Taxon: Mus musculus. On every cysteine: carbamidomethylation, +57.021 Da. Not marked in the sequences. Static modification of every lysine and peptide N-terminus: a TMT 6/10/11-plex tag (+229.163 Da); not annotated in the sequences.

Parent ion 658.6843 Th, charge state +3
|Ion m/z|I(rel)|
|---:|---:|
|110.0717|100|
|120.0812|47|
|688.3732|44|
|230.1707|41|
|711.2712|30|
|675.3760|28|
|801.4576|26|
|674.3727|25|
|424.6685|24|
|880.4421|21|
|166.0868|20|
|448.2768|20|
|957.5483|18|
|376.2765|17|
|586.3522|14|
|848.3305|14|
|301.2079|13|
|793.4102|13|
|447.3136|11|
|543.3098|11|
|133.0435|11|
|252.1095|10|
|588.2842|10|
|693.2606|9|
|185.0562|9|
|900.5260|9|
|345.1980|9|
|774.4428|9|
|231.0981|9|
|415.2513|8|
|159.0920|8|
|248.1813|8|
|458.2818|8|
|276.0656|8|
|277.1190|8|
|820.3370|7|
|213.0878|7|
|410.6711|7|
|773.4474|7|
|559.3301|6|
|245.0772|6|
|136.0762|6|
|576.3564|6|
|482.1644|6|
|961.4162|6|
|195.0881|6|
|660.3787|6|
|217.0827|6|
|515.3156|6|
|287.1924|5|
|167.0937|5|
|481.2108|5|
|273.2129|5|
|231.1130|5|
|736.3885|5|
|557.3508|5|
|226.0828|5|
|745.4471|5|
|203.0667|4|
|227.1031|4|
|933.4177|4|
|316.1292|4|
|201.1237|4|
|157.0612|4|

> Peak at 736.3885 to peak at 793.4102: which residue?
The interval measures 57.0217 and matches glycine (G), residue mass 57.0215.

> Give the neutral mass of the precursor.
1973.031 Da, the result of (m/z minus 1.00728) times 3.

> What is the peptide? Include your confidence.
N(deam)ITQ(deam)IVGHSGCEAK [almost certain]

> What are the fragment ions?
immonium H = 110.0717, b4+ = 688.3732, whole tag = 230.1707, b5+ = 801.4576, y6+ = 880.4421, b7+ = 957.5483, y1+ = 376.2765, y5+ = 793.4102, y2+ = 447.3136, immonium C(cam) = 133.0435, b6+ = 900.5260, b1+ = 345.1980, b2+ = 458.2818, b3+ = 559.3301, y3+ = 576.3564, a4+ = 660.3787, y4+ = 736.3885

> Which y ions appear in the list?
y1, y2, y3, y4, y5 and y6.

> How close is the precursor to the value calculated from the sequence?
The deviation from the calculated m/z of 658.6837 is +0.9 ppm.

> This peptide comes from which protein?
Neuroblastoma suppressor of tumorigenicity 1 (Nbl1, Q61477), residues 38 to 51.

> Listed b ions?
b1, b2, b3, b4, b5, b6 and b7.